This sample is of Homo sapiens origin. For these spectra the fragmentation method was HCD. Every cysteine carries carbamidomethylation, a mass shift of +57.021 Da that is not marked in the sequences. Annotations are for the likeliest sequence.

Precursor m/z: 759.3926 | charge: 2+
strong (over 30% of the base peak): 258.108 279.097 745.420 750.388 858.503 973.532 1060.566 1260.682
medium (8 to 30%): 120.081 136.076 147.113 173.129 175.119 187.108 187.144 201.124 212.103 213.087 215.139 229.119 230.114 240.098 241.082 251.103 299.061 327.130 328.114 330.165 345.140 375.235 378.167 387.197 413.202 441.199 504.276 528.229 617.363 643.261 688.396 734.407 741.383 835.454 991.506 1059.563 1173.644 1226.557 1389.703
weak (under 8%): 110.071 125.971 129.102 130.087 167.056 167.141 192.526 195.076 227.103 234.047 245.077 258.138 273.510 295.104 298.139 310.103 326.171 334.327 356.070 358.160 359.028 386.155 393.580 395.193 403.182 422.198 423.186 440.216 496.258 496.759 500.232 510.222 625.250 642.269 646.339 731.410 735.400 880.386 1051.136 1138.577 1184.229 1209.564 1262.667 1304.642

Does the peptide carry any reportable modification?
Negative.

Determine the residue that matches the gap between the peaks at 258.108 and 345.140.
It works out to 87.032, which fits serine (S) (residue mass 87.032).

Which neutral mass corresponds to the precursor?
1516.771 Da [(m/z − 1.00728) × 2].

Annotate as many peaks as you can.
175.119 -> y1, 375.235 -> y3, 504.276 -> y4, 617.363 -> y5, 688.396 -> y6, 745.420 -> y7, 858.503 -> y8, 973.532 -> y9, 1060.566 -> y10, 1173.644 -> y11, 1260.682 -> y12, 1389.703 -> y13, 258.108 -> b2, 345.140 -> b3, 240.098 -> b2-H2O, 241.082 -> b2-NH3, 327.130 -> b3-H2O, 328.114 -> b3-NH3, 440.216 -> b4-H2O, 441.199 -> b4-NH3, 528.229 -> b5-NH3, 642.269 -> b6-H2O, 643.261 -> b6-NH3, 230.114 -> a2, 750.388 -> parent-H2O 2+, 173.129 -> int(SL-CO), 201.124 -> int(SL), 229.119 -> int(DL), 330.165 -> int(ESL), 403.182 -> int(SLSD)

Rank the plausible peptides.
- QESLSDLGAIESLR - 99%

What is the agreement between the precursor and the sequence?
Against the calculated m/z of 759.3939, the error is -1.7 ppm.

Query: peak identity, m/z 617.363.
The peak at m/z 617.363 is the ion y5, which here means the last 5 residues (IESLR), charge 1+.

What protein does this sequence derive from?
Syndetin (VPS50, Q96JG6), residues 17 to 30.